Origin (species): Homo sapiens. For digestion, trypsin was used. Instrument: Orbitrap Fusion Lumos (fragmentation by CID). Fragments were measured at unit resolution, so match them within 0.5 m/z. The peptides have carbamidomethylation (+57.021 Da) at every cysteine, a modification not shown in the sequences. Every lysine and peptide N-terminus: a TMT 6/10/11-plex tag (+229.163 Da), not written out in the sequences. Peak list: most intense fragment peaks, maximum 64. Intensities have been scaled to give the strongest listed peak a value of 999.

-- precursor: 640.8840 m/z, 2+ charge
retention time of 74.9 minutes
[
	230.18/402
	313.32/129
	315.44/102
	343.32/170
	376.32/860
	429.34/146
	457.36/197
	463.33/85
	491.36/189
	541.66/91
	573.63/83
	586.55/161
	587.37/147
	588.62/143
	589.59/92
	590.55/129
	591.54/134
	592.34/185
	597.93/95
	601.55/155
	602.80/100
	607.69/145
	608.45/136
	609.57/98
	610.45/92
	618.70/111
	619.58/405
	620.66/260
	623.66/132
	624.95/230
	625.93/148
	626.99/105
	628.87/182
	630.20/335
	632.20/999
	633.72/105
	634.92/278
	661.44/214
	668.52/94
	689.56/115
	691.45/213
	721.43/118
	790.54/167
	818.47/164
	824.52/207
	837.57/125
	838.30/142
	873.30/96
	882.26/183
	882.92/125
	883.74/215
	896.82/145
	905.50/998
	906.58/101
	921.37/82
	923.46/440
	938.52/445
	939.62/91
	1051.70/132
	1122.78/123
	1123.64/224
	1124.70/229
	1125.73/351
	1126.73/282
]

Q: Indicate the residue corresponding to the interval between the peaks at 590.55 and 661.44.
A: Gap of 70.89 observed, consistent with residue mass 71.04 for alanine (A).

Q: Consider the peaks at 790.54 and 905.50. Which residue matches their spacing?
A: With a residue mass of 115.03, aspartate (D) matches the gap of 114.96.

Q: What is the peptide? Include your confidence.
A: LNYAVDK, 99%

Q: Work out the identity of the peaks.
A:
343.32 → b1
376.32 → y1
429.34 → a2
457.36 → b2
491.36 → y2
590.55 → y3
592.34 → a3
632.20 → prec-H2O++
661.44 → y4
691.45 → b4
790.54 → b5
824.52 → y5
905.50 → b6
906.58 → b6 iso1
938.52 → y6
939.62 → y6 iso1